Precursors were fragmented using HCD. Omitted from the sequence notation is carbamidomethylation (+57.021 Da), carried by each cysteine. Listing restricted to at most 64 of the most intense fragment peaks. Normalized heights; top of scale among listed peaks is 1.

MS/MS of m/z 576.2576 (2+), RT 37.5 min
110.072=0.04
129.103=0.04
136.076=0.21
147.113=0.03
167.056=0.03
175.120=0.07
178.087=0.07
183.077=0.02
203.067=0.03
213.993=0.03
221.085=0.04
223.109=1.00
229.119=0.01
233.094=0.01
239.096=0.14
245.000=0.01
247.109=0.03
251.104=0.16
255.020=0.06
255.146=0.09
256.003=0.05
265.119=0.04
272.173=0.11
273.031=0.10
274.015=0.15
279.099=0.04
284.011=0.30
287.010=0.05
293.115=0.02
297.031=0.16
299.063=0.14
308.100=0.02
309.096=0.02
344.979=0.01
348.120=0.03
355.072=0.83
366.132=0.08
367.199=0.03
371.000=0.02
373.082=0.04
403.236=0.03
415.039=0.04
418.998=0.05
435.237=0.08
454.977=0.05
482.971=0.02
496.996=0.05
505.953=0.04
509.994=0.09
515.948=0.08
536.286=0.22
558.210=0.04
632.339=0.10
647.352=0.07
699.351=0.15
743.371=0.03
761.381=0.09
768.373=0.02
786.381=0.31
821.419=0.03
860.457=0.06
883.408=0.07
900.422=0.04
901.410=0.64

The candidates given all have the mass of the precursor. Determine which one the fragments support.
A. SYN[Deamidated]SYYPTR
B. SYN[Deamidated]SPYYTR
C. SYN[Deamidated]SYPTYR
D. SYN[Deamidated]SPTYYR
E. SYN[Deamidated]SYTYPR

E: SYN[Deamidated]SYTYPR. b and y ions that find a matching peak: 7 for A, 6 for B, 7 for C, 6 for D and 9 for E.

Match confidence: almost certain
Assignments: Y immonium (136.076) | y_1 (175.120) | internal-N[Deamidated]S (203.067) | a_2 (223.109) | b_2-H2O (233.094) | internal-YT-H2O (247.109) | b_2 (251.104) | y_2-NH3 (255.146) | internal-YT (265.119) | y_2 (272.173) | internal-YN[Deamidated] (279.099) | b_3-H2O (348.120) | b_3 (366.132) | y_3 (435.237) | y_4 (536.286) | y_5 (699.351) | y_6-H2O (768.373) | y_6 (786.381) | y_7-H2O (883.408) | y_7 (901.410)